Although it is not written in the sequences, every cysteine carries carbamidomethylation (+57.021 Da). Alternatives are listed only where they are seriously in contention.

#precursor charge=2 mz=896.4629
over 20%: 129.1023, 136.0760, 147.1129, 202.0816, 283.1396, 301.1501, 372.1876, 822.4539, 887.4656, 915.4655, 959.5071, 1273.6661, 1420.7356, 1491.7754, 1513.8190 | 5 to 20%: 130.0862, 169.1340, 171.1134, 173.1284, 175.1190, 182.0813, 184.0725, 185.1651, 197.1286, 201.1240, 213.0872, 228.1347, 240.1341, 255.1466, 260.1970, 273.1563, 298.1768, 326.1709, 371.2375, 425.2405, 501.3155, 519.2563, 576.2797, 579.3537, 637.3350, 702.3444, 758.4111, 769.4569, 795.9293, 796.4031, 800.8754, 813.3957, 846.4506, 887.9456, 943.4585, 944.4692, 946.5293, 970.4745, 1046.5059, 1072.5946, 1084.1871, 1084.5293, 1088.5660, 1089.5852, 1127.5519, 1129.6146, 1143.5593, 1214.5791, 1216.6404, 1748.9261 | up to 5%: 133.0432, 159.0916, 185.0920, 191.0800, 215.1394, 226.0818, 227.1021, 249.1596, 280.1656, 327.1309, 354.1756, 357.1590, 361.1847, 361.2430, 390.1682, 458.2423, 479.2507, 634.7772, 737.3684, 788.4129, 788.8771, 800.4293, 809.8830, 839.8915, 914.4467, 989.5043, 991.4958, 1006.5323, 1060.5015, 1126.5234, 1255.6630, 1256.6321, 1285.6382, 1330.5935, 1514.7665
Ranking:
1. (carb)-GTVAFGSGLHGWAFTLK - good, 90%
Molecular formula: C84H122N22O22
Error: +0.5 ppm
Explained intensity: 61%
Backbone bonds with an ion: 14 of 16
Protein: Tr-type G domain-containing protein (NEMVEDRAFT_v1g162182, A7RSB9)
Residues: 199-215
Organism: Nematostella vectensis
Order not shown by the fragments: G11-W12, A13-F14
Annotated peaks:
  147.1129 y1
  260.1970 y2
  361.2430 y3
  579.3537 y5
  822.4539 y7
  959.5071 y8
  1072.5946 y9
  1129.6146 y10
  1216.6404 y11
  1273.6661 y12
  637.3350 y12^2
  1420.7356 y13
  1491.7754 y14
  795.9293 y15^2
  846.4506 y16^2
  202.0816 b2
  301.1501 b3
  372.1876 b4
  519.2563 b5
  576.2797 b6
  970.4745 b10
  129.1023 y1-H2O
  130.0862 y1-NH3
  1255.6630 y12-H2O
  1256.6321 y12-NH3
  184.0725 b2-H2O
  283.1396 b3-H2O
  354.1756 b4-H2O
  273.1563 a3
  887.4656 precursor-H2O^2
  887.9456 precursor-NH3^2
  171.1134 int VA
  173.1284 int TV-CO
  197.1286 int TL-H2O
  201.1240 int TV
  215.1394 int TL
  159.0916 Imm-W

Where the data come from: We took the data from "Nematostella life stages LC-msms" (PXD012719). The sample was obtained from Nematostella vectensis. Digestion protease: trypsin. Instrument for these spectra: Q Exactive. Fragments with a clear isotope pattern were recalculated as singly charged ions.